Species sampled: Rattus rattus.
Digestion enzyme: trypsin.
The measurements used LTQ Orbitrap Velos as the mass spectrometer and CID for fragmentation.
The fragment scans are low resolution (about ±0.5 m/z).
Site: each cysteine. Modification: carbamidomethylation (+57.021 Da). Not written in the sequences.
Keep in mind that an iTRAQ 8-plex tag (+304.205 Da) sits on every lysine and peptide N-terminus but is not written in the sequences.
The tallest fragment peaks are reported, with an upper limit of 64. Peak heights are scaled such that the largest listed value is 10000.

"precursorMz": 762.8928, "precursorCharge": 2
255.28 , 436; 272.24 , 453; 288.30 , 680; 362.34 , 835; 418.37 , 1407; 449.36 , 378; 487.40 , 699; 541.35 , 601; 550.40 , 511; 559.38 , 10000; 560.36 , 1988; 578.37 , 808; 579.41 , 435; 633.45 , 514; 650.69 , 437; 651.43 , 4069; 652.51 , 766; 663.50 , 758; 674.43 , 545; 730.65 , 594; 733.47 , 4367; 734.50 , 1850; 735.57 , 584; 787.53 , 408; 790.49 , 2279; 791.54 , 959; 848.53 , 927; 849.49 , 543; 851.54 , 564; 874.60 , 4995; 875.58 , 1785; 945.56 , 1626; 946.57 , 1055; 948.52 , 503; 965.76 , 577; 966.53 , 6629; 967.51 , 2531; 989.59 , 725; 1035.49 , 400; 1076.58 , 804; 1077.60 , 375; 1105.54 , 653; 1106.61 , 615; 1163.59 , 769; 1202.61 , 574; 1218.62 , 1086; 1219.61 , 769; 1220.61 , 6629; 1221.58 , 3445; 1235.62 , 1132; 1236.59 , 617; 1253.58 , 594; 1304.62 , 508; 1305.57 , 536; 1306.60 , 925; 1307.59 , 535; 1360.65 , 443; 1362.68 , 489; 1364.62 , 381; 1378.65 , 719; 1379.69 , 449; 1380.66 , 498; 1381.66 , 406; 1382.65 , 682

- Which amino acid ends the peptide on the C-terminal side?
  That is arginine (R).

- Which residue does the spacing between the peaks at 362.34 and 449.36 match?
  Spacing 87.02 -> serine (S), residue mass 87.03.

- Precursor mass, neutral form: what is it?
  With 1.00728 as the proton mass, (m/z − 1.00728) × 2 = 1523.771 Da.

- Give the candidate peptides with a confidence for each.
  GSSDSLDSLSPR - confident

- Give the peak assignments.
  {"y(5)": 559.38, "b(7)": 966.53, "y(8)": 874.60, "b(4)": 651.43, "b(7) 13C": 967.51, "y(5) 13C": 560.36, "y(8) 13C": 875.58, "b(10)-H2O": 1235.62, "b(1)": 362.34, "y(10)": 1076.58, "y(11)": 1163.59, "b(4) 13C": 652.51, "y(9)": 989.59, "b(10)-H2O 13C": 1236.59, "y(5)-H2O": 541.35, "b(10)": 1253.58, "b(6)": 851.54, "y(6)": 674.43, "b(4)-H2O": 633.45, "b(7)-H2O": 948.52, "y(2)": 272.24, "y(2)-NH3": 255.28, "y(7)": 787.53, "b(8)-H2O": 1035.49, "b(2)": 449.36, "y(10) 13C": 1077.60}

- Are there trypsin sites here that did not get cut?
  None.

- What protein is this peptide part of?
  Neurabin-1 (Ppp1r9a, O35867, Rattus norvegicus), residues 183 to 194.